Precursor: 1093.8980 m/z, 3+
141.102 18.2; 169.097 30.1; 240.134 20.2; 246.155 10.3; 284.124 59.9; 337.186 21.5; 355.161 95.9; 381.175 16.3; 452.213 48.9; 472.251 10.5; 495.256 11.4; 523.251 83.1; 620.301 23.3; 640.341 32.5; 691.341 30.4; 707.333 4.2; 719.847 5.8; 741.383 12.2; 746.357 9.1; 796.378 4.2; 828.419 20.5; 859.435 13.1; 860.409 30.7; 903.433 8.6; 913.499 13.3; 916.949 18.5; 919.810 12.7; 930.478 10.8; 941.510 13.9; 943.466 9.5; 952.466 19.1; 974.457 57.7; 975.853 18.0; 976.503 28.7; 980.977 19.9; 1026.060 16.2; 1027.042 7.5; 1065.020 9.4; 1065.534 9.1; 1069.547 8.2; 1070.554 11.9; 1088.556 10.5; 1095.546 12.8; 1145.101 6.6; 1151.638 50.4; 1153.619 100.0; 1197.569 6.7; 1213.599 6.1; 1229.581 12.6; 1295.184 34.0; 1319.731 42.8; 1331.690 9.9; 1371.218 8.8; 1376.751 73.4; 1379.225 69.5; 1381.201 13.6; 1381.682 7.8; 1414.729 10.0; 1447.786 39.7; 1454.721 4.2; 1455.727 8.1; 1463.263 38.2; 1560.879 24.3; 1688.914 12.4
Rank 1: APADPAPAPADPASPQHQLAGPAPLLSTPAPEAR
P(correct): 0.80
Also possible: PAADPAPAPADPASPQHQLAGPAPLLSTPAPEAR - 0.20
The order of two neighbouring residues is in doubt.
Peaks accounted for (first sequence): {"a2": 141.102, "b2": 169.097, "b3": 240.134, "y2": 246.155, "PAD internal": 284.124, "PAPA internal": 337.186, "b4": 355.161, "PADP internal": 381.175, "b5": 452.213, "y4": 472.251, "a6": 495.256, "b6": 523.251, "b7": 620.301, "y6": 640.341, "b8": 691.341, "y7": 741.383, "b17^2+": 796.378, "y8": 828.419, "b10": 859.435, "b18^2+": 860.409, "y18^2+": 913.499, "b19^2+": 916.949, "y9": 941.510, "b20-18^2+": 943.466, "b20^2+": 952.466, "b11": 974.457, "b21^2+": 980.977, "y20^2+": 1026.060, "b23^2+": 1065.020, "y23-17^2+": 1145.101, "y11": 1151.638, "y23^2+": 1153.619, "b14": 1229.581, "y26^2+": 1295.184, "y13": 1319.731, "y14": 1376.751, "y28^2+": 1379.225, "y29^2+": 1414.729, "y15": 1447.786, "y30^2+": 1463.263, "y16": 1560.879, "y17": 1688.914}

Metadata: Species of origin: Homo sapiens. The enzyme used for digestion was trypsin. Fragment ions were generated by HCD.